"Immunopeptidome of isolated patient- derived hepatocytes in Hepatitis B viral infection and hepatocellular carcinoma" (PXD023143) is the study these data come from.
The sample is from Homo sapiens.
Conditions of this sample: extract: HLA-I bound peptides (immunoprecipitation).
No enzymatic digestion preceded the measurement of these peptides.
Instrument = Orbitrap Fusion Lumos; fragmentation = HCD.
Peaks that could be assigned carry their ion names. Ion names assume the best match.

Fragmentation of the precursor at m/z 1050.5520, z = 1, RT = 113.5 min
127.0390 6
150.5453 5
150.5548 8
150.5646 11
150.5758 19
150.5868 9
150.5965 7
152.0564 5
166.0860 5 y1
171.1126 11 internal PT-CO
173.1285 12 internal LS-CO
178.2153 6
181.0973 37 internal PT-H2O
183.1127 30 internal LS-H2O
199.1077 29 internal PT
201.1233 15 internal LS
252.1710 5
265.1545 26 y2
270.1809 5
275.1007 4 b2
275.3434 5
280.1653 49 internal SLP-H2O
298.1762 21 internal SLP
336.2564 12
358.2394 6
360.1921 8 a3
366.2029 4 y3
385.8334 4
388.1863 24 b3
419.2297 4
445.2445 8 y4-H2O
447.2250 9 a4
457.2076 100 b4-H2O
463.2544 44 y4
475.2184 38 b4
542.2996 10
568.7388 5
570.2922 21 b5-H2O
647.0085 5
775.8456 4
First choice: [Gln->pyro-Glu]-QYLSLPTVF (prob. 0.99)
Mods: cyclisation to pyroglutamate on the N-terminus | Molecular formula: C52H75N9O14 | Theoretical neutral mass: 1049.5433 Da | Mass error: +1.3 ppm | Matched intensity: 78% | Bond coverage: 7 of 8 | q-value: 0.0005 | Protein: UDP-glucuronosyltransferase 1A1 (UGT1A1, P22309) | Species: Homo sapiens | Observed mass: 1049.545 Da | Stretches of unproven order: Q1-Y2